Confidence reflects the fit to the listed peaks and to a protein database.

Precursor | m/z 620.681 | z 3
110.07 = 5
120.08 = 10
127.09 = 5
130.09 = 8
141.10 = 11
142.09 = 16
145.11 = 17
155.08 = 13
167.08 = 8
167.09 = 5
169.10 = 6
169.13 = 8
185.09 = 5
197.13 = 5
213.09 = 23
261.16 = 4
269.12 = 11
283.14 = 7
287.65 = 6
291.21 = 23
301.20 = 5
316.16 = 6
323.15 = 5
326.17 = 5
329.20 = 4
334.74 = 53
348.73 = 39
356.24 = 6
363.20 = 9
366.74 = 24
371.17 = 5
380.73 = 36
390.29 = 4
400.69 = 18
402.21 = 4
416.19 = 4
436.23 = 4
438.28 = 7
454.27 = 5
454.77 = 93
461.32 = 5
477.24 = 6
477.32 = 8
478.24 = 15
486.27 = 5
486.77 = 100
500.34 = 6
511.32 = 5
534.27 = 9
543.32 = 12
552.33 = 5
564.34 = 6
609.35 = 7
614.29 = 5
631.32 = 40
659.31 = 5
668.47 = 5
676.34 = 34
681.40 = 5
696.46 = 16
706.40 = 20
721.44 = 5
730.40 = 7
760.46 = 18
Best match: (+144.10)-M(+15.99)K(+114.03)PVPDLVPGNFK(+144.10)
Confidence in the match: 80%
Other possibilities: (+144.10)-MK(+114.03)P(+15.99)VPDLVPGNFK(+144.10) (confidence 5%)
Too few site-determining ions to place the modification firmly.
Organism: Homo sapiens; Precursor neutral mass: 1859.021 Da
Peak annotations (first sequence): 120.08: Imm-F; 145.11: tag ion; 291.21: y1; 316.16: b3^2+; 438.28: y2; 534.27: b2; 552.33: y3; 609.35: y4; 614.29: b3-17; 631.32: b3; 706.40: y5; 730.40: b4

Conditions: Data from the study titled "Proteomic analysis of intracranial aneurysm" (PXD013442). Sampled organism(s): Homo sapiens. The study examines the proteomic basis of intracranial aneurysm formation, rupture and subsequent cerebral vasospasm. Pooled brain vessel tissue and serum from three patient subgroups with intracranial aneurysm and a control group without cerebrovascular disorder were compared by iTRAQ labelling, with each run holding all four groups. The sample: material: brain vessel tissue; groups in itraq mix: control and three intracranial aneurysm subgroups (pooled). The protease used was trypsin. Data were collected with HCD fragmentation on LTQ Orbitrap.